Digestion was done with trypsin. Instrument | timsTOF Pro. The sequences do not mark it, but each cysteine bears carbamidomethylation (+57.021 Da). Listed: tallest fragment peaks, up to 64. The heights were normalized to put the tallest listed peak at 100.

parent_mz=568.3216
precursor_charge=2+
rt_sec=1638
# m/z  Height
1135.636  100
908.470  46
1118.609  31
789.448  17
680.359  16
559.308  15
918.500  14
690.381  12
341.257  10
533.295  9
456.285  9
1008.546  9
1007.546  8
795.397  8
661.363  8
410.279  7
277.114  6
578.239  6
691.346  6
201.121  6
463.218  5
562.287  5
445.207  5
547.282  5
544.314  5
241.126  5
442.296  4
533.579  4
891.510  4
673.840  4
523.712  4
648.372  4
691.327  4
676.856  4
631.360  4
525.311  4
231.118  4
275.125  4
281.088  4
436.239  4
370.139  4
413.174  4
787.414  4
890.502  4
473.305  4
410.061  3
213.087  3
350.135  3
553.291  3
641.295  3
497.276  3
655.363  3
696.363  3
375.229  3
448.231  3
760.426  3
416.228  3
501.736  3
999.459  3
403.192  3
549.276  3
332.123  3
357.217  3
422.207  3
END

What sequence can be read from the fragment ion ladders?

The precursor at m/z 568.3216, charge 2+, has a neutral mass of 1134.629 Da.

y series | from C-terminus | start H2O + H+ (19.018):
y? 680.359: +661.341 = a gap, not read here
y? 795.397: +115.038 = D
y? 908.470: +113.073 = L/I
y? 1007.546: +99.076 = V
From the end of the y ladder to the whole peptide (MH+): 128.09 = K

b-ion series, N-terminus onward, starting at 1.007 (a proton):
b? 341.257: +340.250 = a gap, not read here
b? 456.285: +115.028 = D
b? 690.381: +234.096 = tentatively A + Y, or F + S, or H + P, order unknown
b? 789.448: +99.067 = V
b? 918.500: +129.052 = E
MH+ less water exceeds the last b ion by 199.13, corresponding to tentatively A + K, order unknown

Sequence with mass gaps: KVLD[gap 234.096]VE[gap 199.13]. Each L may be isoleucine.

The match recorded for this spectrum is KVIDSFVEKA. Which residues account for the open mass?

SF weighs 234.100, for the gap of 234.096.
KA weighs 199.132, for the gap of 199.13.
Whole peptide: calculated 1134.628 Da, measured 1134.629.

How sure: 99%
Peaks accounted for: y2-17 at 201.12, b3 at 341.26, internal DSF at 350.14, internal VEK at 357.22, b4 at 456.29, internal IDSF at 463.22, b5-18 at 525.31, p-18^2 at 559.31, y6 at 680.36, b6 at 690.38, b7 at 789.45, y7 at 795.40, a8 at 890.50, y8 at 908.47, b8 at 918.50, y9 at 1007.55, y9 13C at 1008.55, p at 1135.64